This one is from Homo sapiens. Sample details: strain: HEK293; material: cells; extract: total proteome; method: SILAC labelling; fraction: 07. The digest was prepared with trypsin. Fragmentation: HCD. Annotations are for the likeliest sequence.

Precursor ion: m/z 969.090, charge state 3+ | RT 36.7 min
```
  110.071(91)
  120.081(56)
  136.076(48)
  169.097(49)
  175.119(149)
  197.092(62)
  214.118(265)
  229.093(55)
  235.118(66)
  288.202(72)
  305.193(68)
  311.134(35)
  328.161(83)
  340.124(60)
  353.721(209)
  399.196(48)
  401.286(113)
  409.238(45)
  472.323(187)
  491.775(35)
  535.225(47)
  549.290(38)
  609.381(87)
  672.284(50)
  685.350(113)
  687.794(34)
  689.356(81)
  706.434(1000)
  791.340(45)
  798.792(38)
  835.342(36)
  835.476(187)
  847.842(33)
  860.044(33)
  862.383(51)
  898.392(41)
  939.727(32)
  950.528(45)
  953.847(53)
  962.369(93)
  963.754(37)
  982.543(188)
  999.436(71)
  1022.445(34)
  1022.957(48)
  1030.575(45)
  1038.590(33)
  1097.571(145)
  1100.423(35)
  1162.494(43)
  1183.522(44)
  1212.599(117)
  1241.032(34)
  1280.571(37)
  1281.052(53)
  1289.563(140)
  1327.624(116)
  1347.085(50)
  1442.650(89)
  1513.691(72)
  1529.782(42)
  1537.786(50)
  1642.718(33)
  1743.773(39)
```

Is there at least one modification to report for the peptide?
No, none.

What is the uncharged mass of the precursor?
The m/z less the proton mass (1.00728), all multiplied by 3, is 2904.248 Da.

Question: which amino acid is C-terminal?
Arginine (R)

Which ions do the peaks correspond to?
y1 +R = 175.119, y2 +I = 288.202, y3 +I = 401.286, y4 +A = 472.323, y5 +H = 609.381, y5^2+ = 305.193, y6 +P = 706.434, y6^2+ = 353.721, y7 +E = 835.476, y8 +F = 982.543, y8^2+ = 491.775, y9 +D = 1097.571, y9^2+ = 549.290, y10 +D = 1212.599, y11 +D = 1327.624, y12 +D = 1442.650, y13 +A = 1513.691, y14 +E = 1642.718, y15 +T = 1743.773, y17^2+ +HY = 1022.445, y20^2+ +NHA = 1183.522, y21^2+ +D = 1241.032, y22^2+ +P = 1289.563, y22^3+ = 860.044, b2 +VN = 214.118, b3 +N = 328.161, b7 = 791.340, b8 +A = 862.383, b9 +H = 999.436, b10 +Y = 1162.494, b17^2+ = 962.369, b19^2+ +FE = 1100.423, y7-H2O^2+ = 409.238, y22-NH3^2+ = 1281.052, b2-NH3 = 197.092, b3-NH3 = 311.134, b12-H2O^2+ = 687.794, internal NN = 229.093, internal PH = 235.118, internal PDNHA = 535.225, internal PDNHAH = 672.284, immonium H = 110.071, immonium F = 120.081, immonium Y = 136.076

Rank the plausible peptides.
VNNPDNHAHYTEADDDDFEPHAIIR (highly likely, 90%)